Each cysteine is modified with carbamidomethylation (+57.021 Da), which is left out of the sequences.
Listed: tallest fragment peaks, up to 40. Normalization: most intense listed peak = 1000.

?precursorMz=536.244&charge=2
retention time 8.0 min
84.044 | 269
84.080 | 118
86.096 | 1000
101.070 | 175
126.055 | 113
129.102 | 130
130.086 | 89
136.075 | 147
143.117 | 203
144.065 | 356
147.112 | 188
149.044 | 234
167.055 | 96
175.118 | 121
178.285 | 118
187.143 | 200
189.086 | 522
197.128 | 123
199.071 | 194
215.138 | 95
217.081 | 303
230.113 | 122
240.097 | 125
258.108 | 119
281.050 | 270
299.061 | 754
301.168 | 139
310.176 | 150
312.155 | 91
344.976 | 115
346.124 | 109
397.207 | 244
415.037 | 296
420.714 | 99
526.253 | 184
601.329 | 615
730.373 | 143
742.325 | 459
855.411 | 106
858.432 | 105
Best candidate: DTLSEESYK (very high)
Theoretical neutral mass: 1070.4768 Da
Bonds covered: 6 of 8
Measured neutral mass: 1070.473 Da
Cleavage: one end was not made by the enzyme
Identified fragments: 147.112 [y1], 310.176 [y2], 397.207 [y3], 526.253 [y4], 742.325 [y6], 855.411 [y7], 217.081 [b2], 129.102 [y1-H2O], 130.086 [y1-NH3], 199.071 [b2-H2O], 312.155 [b3-H2O], 189.086 [a2], 187.143 [int(TL-CO)], 197.128 [int(TL-H2O)], 215.138 [int(TL)], 346.124 [int(SEE)], 84.044 [immonium E-H2O], 84.080 [immonium K-NH3], 86.096 [immonium L/I], 136.075 [immonium Y]

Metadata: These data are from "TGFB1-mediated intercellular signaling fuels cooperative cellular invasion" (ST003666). The origin of the sample is Homo sapiens. Recorded for this sample: material: conditioned medium; strain: follower subpopulation. The digest was prepared with trypsin. Acquisition: HCD on Thermo Orbitrap Fusion Lumos Tribrid.